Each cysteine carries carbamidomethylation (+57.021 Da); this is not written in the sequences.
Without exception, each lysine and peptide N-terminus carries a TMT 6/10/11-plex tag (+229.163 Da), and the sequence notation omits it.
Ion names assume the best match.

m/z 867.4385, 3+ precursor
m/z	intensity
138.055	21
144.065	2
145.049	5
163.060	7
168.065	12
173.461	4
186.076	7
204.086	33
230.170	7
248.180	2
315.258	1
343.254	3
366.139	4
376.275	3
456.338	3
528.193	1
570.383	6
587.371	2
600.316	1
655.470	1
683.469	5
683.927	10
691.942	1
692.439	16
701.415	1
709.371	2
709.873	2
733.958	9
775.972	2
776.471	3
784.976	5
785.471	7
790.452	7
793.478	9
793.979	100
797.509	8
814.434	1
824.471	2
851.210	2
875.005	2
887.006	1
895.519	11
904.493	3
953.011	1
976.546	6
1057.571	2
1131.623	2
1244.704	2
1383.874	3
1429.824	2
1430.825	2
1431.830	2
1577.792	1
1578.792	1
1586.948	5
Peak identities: {"HexNAc fragment": 138.055, "HexNAc fragment": 144.065, "HexNAc-2H2O": 168.065, "HexNAc-H2O": 186.076, "HexNAc": 204.086, "tag ion": 230.170, "a1": 315.258, "b1": 343.254, "HexHexNAc": 366.139, "y1": 376.275, "b2": 456.338, "Hex2HexNAc": 528.193, "b3": 570.383, "y3": 587.371, "a4": 655.470, "b4": 683.469, "Y0^2+": 692.439, "y4": 701.415, "Y1^2+": 793.979, "b5": 797.509, "Y2^2+": 895.519, "Y3^2+": 976.546, "Y4^2+": 1057.571, "Y0": 1383.874, "Y1": 1586.948}
Best hit: LLNINPN(+1216.42)K
Reliability: fairly confident, 90%
Chemical formula: C103[13C]8H188N16[15N]2O51
Explained intensity: 73%
Bond coverage: 6 of 7
From protein: Lysosome-associated membrane glycoprotein 1 (LAMP1, P11279)
Location: 255-262
Taxon: Homo sapiens
Order not fixed by the main ion series: P6-N7

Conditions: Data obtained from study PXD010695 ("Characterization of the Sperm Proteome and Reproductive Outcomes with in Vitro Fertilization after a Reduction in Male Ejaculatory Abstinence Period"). Taxon: Homo sapiens. The sample: material: sperm from semen; clinical group: normal. Digestion was done with trypsin. Mass spectrometer Orbitrap Fusion, fragmentation HCD.